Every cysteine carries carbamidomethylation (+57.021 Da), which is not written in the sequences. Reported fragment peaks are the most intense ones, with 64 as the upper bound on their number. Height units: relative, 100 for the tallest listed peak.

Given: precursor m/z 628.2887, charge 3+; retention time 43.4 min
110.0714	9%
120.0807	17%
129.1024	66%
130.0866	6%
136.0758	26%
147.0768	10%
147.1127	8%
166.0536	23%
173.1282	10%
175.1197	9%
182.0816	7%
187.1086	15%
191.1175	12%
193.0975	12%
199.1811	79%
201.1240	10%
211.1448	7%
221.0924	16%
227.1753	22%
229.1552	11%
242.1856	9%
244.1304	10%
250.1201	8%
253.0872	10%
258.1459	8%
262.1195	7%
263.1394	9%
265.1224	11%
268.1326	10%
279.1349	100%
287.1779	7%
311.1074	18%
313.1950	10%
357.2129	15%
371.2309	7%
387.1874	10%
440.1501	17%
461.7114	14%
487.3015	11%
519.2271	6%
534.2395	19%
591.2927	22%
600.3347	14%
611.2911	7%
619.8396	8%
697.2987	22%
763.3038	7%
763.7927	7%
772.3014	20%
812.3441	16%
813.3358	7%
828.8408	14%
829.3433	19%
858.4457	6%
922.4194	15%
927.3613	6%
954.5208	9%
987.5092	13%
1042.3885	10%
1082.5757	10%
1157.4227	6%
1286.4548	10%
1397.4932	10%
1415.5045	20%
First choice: LIIKEEDDDDYEEEK
Confidence in the match: near certain
Lower-ranked matches: none
Elemental formula: C80H123N17O35 | Calculated mass: 1881.8367 Da | Precursor mass error: +4.0 ppm | Matched intensity: 43% | Protein's organism: Danio rerio | Neutral mass: 1881.844 Da | Residues whose order the peaks leave open: none
Assignments: 129.1024 y1-H2O; 130.0866 y1-NH3; 136.0758 immonium Y; 147.1127 y1; 199.1811 a2; 227.1753 b2; 258.1459 y2-H2O; 371.2309 int(IKE); 387.1874 y3-H2O; 534.2395 y4; 697.2987 y5; 763.3038 y12-H2O²⁺; 763.7927 y12-NH3²⁺; 772.3014 y12²⁺; 812.3441 y6; 828.8408 y13²⁺; 829.3433 y13²⁺ 13C; 927.3613 y7; 1042.3885 y8; 1157.4227 y9; 1286.4548 y10; 1397.4932 y11-H2O; 1415.5045 y11

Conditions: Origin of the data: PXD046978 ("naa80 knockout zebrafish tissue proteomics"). In terms of species, the sample is from Danio rerio. Zebrafish carrying CRISPR knockout alleles of naa80, the actin N-terminal acetyltransferase, were used to test whether Naa80 acetylates actins in vivo. Skeletal muscle, heart and gut from wild-type, heterozygous and homozygous (two allele) adult fish were analysed by shotgun proteomics to read actin N-terminal acetylation status. Experimental condition: material: gut; genotype: wild type. Protease used: trypsin. How were the spectra acquired? On Orbitrap Exploris 480, using HCD.